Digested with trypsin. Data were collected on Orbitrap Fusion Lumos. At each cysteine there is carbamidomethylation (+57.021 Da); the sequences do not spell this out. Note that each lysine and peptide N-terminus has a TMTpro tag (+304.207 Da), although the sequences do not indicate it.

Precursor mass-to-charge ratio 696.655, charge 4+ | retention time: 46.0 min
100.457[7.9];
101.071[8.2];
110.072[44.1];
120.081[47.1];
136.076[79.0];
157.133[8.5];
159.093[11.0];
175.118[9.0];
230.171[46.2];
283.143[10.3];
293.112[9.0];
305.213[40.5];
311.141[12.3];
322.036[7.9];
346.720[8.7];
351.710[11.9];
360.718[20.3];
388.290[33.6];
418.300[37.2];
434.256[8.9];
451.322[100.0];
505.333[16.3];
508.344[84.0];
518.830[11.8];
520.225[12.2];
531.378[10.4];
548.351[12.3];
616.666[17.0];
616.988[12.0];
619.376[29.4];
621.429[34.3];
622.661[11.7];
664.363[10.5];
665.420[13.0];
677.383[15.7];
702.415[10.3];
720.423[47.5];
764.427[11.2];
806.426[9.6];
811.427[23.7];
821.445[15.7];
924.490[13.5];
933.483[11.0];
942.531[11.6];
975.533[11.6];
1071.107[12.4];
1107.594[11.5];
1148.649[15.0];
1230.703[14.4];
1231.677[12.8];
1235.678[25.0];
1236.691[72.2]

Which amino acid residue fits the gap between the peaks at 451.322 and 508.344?
That is a gap of 57.022, so it matches glycine (G) (residue mass 57.021).

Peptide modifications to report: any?
Negative.

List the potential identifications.
- LSNTLSLDIHENHSLALLGK 99%

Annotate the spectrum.
451.322 y1; 508.344 y2; 621.429 y3; 418.300 b1; 505.333 b2; 619.376 b3; 720.423 b4; 1148.649 b8; 764.427 b11^2; 821.445 b12^2; 933.483 b14^2; 622.661 b14^3; 702.415 b4-18; 924.490 b14-18^2; 110.072 Imm-H; 305.213 tag ion

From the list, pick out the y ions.
y1, y2 and y3.

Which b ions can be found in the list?
b1, b2, b3, b4, b8, b11, b12 and b14.

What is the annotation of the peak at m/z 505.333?
Ion: b2. m/z: 505.333. Corresponds to the first 2 residues (LS), charge 1+.